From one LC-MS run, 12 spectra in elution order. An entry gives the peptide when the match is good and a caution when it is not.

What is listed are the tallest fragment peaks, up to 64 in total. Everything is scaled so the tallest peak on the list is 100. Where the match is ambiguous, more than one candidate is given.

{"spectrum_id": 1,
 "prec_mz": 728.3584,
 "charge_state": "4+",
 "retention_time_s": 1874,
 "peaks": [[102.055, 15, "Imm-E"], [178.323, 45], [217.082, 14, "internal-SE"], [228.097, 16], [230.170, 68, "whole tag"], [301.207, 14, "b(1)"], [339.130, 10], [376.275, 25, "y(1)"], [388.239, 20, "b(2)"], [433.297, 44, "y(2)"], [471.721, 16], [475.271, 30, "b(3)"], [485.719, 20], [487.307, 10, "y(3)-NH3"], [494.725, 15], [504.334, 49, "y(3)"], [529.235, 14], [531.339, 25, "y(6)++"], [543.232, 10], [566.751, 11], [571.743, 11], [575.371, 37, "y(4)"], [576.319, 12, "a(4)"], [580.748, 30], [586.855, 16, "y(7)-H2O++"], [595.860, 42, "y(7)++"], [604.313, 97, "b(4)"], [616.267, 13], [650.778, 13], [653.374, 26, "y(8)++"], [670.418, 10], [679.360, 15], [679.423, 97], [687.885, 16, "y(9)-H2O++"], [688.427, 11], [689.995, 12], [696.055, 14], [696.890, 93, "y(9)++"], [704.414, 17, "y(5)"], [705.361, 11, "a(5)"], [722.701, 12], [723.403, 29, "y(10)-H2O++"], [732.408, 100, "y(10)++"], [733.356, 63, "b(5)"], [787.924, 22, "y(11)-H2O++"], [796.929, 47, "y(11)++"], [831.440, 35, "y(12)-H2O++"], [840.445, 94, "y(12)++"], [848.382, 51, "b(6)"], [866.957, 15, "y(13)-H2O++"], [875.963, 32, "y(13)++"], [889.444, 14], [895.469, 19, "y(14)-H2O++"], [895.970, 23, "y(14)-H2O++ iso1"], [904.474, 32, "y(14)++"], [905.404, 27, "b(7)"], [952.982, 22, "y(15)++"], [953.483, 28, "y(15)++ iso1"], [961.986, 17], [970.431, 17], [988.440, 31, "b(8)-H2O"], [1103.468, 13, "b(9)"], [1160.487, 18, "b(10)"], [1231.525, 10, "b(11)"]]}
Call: (+229.16)-ASSEEDGTN(-17.03)GASEASDEK(+229.16)EAAGK(+229.16)
Confidence: 75%
Alternatives: none in contention

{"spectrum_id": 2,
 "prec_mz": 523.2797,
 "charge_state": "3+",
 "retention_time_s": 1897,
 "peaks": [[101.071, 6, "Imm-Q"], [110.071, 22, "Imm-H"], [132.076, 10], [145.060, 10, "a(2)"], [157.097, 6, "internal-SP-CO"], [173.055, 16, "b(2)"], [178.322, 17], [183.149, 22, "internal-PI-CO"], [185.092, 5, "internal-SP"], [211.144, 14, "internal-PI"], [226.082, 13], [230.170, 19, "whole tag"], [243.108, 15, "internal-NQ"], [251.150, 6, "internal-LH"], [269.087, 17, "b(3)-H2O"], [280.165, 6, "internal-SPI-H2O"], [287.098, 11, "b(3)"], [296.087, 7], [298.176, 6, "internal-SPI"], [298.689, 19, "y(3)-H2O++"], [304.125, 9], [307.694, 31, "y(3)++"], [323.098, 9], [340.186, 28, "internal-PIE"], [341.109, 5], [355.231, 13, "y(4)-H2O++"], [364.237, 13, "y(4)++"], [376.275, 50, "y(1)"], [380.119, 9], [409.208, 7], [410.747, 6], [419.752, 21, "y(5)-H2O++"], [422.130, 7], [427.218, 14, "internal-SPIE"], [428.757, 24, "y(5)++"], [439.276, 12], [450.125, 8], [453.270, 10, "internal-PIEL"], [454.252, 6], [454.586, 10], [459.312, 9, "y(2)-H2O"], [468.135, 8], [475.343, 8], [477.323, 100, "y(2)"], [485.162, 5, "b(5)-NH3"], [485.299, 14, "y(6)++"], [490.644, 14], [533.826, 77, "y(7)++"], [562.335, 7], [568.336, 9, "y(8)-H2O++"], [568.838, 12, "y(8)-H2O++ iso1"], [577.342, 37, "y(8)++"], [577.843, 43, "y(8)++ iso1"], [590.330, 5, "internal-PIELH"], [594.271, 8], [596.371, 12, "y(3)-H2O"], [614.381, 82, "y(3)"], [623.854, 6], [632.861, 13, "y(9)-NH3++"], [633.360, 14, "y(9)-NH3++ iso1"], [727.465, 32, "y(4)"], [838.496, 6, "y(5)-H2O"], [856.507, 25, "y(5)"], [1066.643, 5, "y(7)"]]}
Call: GDNQSPIELHTK(+229.16)
Confidence: 99%
Alternatives: none in contention

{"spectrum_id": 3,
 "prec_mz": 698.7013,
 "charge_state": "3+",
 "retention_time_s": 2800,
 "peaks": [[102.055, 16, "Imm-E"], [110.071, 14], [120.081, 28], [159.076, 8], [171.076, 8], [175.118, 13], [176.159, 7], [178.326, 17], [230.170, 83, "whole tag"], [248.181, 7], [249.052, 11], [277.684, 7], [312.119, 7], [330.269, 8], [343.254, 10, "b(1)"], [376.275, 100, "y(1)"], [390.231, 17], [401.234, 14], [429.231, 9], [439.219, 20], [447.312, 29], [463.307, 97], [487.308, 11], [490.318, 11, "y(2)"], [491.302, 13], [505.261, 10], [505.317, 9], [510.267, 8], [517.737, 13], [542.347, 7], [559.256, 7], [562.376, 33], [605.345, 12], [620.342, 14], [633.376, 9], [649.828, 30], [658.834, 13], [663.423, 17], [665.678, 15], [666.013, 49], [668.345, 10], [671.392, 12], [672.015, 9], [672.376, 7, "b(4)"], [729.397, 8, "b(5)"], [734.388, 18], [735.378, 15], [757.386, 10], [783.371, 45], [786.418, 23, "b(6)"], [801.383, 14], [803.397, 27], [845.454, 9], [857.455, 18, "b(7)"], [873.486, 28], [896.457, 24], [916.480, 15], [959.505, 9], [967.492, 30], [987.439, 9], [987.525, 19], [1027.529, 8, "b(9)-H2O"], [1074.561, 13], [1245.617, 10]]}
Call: (+229.16)-LEEAGGATSAQVEMNK(+229.16) as its M+1 isotope
Confidence: 60%
Alternatives: (+229.16)-LEEAGGATSAQVEMN(+0.98)K(+229.16) (confidence 15%); (+229.16)-LEEAGGATSAQ(+0.98)VEMNK(+229.16) (confidence 10%)
Deamidation and a 13C precursor both add about 1 Da.

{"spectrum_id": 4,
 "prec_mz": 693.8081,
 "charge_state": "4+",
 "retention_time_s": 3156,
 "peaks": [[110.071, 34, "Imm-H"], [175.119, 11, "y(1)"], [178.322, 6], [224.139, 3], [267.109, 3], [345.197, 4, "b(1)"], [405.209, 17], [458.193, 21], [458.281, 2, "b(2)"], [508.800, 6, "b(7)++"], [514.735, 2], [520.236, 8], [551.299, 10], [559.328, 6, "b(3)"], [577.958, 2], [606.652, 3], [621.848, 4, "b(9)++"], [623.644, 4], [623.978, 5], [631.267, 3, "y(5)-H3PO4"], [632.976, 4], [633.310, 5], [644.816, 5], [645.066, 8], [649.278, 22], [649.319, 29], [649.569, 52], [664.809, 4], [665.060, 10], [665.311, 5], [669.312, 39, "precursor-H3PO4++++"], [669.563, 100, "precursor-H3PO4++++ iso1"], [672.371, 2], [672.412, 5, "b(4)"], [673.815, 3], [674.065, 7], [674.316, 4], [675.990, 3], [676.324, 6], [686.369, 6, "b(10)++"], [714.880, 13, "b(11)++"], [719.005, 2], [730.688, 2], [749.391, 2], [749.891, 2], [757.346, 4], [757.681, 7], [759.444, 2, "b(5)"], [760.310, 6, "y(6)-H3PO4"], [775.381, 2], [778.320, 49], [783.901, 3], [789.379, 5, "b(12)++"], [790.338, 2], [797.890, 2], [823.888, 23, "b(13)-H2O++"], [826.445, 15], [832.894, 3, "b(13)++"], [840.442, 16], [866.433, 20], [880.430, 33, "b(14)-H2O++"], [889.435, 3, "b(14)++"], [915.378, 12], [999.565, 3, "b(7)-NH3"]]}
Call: (+229.16)-DLTLSTRPEEGC(+45.99)SLHEEDT(+79.97)Q(+0.98)R
Confidence: 75%
Alternatives: (+229.16)-DLTLSTRPEEGC(+45.99)S(+79.97)LHEEDTQR as its M+1 isotope (confidence 10%)

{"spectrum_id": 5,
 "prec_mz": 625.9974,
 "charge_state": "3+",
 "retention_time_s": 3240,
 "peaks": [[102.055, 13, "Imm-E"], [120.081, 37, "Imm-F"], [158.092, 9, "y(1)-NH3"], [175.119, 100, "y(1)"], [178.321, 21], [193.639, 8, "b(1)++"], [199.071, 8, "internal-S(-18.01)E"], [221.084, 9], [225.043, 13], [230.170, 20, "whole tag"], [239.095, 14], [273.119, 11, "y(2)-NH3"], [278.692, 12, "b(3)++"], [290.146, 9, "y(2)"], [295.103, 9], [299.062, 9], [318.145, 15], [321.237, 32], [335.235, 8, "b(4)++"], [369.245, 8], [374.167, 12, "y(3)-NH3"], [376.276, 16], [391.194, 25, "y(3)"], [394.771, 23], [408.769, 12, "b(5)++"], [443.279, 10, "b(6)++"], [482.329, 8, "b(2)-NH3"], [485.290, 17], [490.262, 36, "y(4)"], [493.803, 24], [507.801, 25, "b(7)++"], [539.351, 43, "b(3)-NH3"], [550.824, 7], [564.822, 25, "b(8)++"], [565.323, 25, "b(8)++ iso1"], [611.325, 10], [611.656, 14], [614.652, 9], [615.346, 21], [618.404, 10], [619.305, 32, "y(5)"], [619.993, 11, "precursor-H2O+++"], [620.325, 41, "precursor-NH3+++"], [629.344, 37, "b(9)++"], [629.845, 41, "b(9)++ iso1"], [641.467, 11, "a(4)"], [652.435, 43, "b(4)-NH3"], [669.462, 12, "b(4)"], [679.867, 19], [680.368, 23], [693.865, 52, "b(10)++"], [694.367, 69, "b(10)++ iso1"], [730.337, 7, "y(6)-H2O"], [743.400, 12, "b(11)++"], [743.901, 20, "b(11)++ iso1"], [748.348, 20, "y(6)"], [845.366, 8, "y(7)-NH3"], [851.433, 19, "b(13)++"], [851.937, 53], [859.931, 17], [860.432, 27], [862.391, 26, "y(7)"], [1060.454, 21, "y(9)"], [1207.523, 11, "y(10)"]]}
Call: (+229.16)-RIGIFS(-18.01)ENEEVTDR
Confidence: 90%
Alternatives: none in contention

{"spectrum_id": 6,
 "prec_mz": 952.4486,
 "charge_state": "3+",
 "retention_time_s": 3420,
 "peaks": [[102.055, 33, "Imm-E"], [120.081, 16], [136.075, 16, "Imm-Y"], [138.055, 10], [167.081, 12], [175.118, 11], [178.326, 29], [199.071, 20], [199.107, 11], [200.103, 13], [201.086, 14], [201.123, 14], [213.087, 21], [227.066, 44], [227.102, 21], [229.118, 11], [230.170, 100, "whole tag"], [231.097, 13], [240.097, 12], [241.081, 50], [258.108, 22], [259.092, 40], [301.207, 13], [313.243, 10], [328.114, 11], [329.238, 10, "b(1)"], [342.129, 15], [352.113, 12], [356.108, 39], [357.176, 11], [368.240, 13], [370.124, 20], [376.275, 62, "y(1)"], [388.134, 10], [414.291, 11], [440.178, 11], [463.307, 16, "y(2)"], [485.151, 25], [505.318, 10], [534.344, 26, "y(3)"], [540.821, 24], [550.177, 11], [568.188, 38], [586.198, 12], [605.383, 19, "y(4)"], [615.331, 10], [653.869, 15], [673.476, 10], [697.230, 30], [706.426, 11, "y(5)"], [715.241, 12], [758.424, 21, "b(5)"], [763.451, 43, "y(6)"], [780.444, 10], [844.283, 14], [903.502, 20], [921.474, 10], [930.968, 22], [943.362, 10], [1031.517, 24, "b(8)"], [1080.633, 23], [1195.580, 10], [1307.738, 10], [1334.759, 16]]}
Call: (+229.16)-VSINDSGEYTC(+45.99)MAEN(+0.98)SIGTAASK(+229.16) as its M+2 isotope
Confidence: 70%
Alternatives: (+229.16)-VSINDSGEYTC(+45.99)MAENSIGTAASK(+229.16) as its M+3 isotope (confidence 20%)
Deamidation and a 13C precursor both add about 1 Da.

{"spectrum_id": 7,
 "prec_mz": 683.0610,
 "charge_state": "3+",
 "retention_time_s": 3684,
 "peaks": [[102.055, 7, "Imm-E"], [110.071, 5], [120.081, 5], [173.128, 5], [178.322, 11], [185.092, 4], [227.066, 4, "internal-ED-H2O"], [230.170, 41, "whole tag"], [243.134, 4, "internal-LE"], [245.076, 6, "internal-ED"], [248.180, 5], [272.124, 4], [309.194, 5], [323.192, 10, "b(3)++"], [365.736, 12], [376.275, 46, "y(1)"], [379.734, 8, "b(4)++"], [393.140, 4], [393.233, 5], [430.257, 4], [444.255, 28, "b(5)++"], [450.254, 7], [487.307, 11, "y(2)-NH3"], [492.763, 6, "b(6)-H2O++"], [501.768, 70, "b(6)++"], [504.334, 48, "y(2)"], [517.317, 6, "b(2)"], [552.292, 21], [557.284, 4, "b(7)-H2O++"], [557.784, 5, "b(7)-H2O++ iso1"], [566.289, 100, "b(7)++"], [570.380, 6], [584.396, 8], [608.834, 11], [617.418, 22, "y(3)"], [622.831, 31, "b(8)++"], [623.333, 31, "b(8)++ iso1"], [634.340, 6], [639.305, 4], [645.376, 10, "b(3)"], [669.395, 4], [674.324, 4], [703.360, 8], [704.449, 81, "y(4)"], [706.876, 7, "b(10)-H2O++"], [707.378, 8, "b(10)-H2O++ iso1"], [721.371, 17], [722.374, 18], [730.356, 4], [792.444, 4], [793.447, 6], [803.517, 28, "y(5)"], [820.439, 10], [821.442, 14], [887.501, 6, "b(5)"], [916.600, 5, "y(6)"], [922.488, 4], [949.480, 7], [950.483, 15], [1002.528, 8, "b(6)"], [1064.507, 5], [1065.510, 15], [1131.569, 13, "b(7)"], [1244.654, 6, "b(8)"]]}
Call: (+229.16)-SK(+72.02)QLEDELVSLQK(+229.16)
Confidence: 60%
Alternatives: none in contention

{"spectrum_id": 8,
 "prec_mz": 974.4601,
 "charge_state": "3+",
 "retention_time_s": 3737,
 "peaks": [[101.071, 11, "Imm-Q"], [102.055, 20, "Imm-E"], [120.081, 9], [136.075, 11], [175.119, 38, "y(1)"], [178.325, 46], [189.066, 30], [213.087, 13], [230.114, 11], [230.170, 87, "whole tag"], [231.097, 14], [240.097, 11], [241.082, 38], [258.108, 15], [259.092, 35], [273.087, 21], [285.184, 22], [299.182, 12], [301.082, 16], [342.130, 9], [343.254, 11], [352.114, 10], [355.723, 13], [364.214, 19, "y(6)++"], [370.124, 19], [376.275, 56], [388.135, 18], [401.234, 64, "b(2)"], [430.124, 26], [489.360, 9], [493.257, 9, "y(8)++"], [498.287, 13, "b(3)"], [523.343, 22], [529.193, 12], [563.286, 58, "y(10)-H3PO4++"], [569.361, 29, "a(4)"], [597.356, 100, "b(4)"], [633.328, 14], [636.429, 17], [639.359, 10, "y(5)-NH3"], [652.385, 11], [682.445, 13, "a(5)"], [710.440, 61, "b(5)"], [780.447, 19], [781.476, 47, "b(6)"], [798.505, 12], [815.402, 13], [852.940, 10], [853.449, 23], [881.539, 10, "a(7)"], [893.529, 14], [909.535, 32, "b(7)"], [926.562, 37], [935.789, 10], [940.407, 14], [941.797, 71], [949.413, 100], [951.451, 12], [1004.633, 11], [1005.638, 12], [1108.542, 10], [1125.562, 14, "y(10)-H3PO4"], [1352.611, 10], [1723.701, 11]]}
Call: (+229.16)-GNPVIAQWEEVEDAS(+79.97)EEAPLRDR as its M+2 isotope
Confidence: 90%
Alternatives: none in contention

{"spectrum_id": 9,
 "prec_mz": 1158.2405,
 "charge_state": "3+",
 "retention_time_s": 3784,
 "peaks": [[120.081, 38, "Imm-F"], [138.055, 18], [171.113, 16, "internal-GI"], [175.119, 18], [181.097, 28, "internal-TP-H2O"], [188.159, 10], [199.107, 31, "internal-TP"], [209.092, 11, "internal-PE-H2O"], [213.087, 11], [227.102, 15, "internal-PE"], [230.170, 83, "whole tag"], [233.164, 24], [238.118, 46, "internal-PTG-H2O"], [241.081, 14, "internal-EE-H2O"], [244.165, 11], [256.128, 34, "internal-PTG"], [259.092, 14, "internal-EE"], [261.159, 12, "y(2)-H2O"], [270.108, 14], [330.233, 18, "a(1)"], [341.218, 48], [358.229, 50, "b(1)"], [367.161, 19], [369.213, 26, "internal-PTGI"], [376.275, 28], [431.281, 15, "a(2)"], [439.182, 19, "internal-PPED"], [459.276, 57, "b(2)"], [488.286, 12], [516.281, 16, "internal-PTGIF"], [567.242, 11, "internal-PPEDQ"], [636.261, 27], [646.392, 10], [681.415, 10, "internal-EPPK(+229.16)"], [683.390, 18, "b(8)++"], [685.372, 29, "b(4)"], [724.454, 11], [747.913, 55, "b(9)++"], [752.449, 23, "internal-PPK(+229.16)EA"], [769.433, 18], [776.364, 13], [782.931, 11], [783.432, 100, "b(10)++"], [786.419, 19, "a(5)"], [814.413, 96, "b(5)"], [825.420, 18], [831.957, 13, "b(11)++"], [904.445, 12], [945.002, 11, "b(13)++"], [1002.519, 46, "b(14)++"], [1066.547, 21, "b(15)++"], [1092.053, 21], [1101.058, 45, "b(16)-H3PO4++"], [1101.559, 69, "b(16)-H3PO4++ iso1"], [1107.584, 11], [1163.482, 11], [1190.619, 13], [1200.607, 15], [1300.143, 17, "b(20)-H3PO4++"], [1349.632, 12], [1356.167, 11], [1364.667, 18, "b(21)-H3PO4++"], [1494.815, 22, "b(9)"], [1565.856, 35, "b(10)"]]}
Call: (+229.16)-QTPEEPPK(+229.16)EAPPEDQS(+79.97)PTAEEPTGIFL
Confidence: 98%
Alternatives: none in contention

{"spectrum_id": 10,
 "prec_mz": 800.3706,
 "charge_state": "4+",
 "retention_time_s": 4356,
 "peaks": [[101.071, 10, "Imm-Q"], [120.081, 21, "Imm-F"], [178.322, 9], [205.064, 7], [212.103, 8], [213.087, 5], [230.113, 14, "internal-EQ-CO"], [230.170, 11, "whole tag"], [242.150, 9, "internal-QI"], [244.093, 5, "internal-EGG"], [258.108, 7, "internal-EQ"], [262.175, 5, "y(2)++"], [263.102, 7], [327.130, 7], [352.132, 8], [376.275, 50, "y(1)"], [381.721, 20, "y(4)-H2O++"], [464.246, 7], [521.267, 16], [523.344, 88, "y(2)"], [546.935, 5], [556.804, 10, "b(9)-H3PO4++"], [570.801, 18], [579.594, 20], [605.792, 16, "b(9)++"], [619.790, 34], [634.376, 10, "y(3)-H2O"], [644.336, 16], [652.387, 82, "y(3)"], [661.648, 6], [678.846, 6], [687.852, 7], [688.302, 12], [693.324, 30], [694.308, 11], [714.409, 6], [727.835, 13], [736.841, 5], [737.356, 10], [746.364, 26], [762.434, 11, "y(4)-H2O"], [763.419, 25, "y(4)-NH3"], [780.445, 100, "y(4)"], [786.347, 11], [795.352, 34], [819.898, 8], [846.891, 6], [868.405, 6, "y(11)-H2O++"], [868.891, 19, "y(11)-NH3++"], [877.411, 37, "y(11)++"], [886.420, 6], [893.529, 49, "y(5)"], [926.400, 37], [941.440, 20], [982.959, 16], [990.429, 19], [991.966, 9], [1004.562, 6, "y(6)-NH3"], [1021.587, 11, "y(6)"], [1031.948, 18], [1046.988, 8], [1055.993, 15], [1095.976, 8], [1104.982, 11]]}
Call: (+229.16)-RIEGGS(+79.97)SN(+0.98)VFSM(+15.99)FEQT(+79.97)QIQEFK(+229.16) as its M+1 isotope
Confidence: 60%
Alternatives: (+229.16)-RIEGGS(+79.97)S(+79.97)NVFSM(+15.99)FEQTQIQEFK(+229.16) as its M+2 isotope (confidence 10%); (+229.16)-RIEGGSS(+79.97)NVFS(+79.97)M(+15.99)FEQTQIQEFK(+229.16) as its M+2 isotope (confidence 10%); (+229.16)-RIEGGS(+79.97)SNVFS(+79.97)M(+15.99)FEQTQIQEFK(+229.16) as its M+2 isotope (confidence 5%)

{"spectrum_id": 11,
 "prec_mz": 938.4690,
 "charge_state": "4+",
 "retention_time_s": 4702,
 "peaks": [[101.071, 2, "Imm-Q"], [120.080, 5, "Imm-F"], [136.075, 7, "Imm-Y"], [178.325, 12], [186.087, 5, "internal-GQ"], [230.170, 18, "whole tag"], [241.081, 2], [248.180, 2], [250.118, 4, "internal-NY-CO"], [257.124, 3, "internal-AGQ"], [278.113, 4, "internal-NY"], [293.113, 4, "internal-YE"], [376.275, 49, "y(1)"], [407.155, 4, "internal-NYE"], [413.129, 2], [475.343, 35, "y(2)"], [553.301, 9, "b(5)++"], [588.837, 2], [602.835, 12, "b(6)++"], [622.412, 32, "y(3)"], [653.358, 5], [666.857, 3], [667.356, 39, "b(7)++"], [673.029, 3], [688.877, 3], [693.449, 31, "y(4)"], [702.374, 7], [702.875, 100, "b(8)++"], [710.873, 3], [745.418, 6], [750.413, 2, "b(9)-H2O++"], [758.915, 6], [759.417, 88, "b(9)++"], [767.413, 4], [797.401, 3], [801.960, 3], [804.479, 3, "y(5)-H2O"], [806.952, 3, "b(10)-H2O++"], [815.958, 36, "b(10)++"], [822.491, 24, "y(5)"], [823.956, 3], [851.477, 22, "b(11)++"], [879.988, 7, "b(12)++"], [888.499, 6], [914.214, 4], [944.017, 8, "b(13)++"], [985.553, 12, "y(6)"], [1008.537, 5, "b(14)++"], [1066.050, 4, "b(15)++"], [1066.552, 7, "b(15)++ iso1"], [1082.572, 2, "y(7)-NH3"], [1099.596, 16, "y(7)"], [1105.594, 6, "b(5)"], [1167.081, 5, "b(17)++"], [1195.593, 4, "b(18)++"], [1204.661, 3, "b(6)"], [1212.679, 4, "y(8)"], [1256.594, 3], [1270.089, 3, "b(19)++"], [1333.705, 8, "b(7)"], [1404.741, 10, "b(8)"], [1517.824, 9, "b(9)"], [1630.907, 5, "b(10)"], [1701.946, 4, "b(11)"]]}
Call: (+229.16)-MK(+229.16)EEEVEALLAGQEDSN(+0.98)GC(+45.99)INYEAFVK(+229.16)
Confidence: 90%
Alternatives: none in contention

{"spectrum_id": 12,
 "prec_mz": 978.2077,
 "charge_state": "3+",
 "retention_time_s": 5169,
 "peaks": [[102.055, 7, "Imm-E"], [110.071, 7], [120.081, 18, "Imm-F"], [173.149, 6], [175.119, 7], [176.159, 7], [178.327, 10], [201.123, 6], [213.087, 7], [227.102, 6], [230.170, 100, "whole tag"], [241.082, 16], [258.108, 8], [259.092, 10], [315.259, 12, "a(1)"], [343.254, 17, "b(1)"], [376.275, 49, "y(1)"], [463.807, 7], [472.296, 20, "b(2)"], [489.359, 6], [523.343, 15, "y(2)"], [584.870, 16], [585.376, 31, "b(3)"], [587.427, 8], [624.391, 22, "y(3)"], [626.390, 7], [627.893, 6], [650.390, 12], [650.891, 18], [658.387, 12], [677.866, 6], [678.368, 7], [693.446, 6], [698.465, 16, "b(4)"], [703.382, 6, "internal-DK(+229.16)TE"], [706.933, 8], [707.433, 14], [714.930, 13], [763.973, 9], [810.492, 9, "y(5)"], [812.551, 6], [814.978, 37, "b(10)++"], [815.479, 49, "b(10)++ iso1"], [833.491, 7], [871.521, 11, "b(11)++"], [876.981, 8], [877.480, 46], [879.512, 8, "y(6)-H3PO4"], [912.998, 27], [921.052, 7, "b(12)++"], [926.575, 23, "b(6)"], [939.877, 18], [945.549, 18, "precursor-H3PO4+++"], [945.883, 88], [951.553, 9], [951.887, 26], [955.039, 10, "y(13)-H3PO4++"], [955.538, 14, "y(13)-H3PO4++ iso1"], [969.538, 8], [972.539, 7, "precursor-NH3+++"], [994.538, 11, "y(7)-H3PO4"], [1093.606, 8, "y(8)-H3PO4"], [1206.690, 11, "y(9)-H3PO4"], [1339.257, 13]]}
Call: (+229.16)-LELLIDK(+229.16)TEN(+0.98)LVDS(+79.97)SVTFK(+229.16)
Confidence: 90%
Alternatives: none in contention

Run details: Biological source: Mus musculus. The sample: strain: C57BL/6J; material: quadriceps muscle; extract: TiO2 phosphopeptide enrichment (acetyl-lysine flow-through); sex: female; mixed groups: young, aged, aged + Corylin, pooled reference. Peptides were produced with trypsin as the protease. Data were collected on Orbitrap Fusion Lumos.